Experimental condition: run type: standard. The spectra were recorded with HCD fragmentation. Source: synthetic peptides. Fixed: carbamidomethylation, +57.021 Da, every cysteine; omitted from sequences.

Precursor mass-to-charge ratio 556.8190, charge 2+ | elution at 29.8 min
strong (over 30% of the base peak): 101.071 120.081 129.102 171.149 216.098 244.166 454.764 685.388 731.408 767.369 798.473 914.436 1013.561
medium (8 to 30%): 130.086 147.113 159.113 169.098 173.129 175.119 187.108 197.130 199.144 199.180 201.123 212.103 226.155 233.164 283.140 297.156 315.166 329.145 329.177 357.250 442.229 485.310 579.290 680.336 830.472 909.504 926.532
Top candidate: VSQLEAQLPK, 99%
Mods: none
Formula: C49H85N13O16
Monoisotopic mass: 1111.6237 Da
Bonds covered: 8 of 9
Neutral mass: 1111.623 Da
Ions assigned: Imm-Q (101.07) | y1-H2O (129.10) | y1-NH3 (130.09) | y1 (147.11) | a2 (159.11) | b2-H2O (169.10) | b2 (187.11) | internal SQ (216.10) | y2-H2O (226.16) | y2 (244.17) | b3-H2O (297.16) | b3 (315.17) | internal EAQ (329.15) | y3 (357.25) | internal QLEA (442.23) | y8-H2O^2 (454.76) | y4 (485.31) | y6 (685.39) | y7 (798.47) | y8-NH3 (909.50) | y8 (926.53) | y9 (1013.56)
Probably co-isolated: VVFSTGSYPR, 2+, precursor 556.79. Ions: y1 (175.12) | b2 (199.14) | y5 (579.29) | y6 (680.34) | y7 (767.37) | y8 (914.44)